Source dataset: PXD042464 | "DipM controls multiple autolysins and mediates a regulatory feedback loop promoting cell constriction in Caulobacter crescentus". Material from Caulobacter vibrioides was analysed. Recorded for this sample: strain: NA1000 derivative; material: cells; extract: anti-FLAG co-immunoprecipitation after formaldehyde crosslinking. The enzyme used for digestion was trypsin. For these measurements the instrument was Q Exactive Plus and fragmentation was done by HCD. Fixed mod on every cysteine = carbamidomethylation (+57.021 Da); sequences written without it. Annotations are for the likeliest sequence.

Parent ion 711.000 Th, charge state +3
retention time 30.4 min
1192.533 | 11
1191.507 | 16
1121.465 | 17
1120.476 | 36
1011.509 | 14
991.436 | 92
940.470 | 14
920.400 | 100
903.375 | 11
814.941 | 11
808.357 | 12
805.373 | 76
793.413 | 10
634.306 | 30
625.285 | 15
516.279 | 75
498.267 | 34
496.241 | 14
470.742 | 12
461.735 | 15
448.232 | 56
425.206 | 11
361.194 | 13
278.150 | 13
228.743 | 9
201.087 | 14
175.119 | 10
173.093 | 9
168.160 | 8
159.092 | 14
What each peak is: 920.400 y7, 991.436 y8, 805.373 y6, 516.279 b5, 448.232 y3, 1120.476 y9, 498.267 b5-H2O, 634.306 y4, 1191.507 y10, 625.285 int(PPTEAE), 461.735 b9-H2O++, 159.092 immonium W, 940.470 b9, 201.087 int(EA), 496.241 int(PPTEA), 1011.509 b10, 361.194 y2, 470.742 b9++, 808.357 y14++, 903.375 y7-NH3, 175.119 y1, 793.413 b8-H2O, 173.093 int(EA-CO)
Putative peptide: KQTGTPPTEAEADGNWSWR [very strong, 99%]
Elemental formula: C92H135N27O32; Share of listed intensity explained: 90%; Cleavages seen: 10 of 18; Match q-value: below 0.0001; Species: Caulobacter vibrioides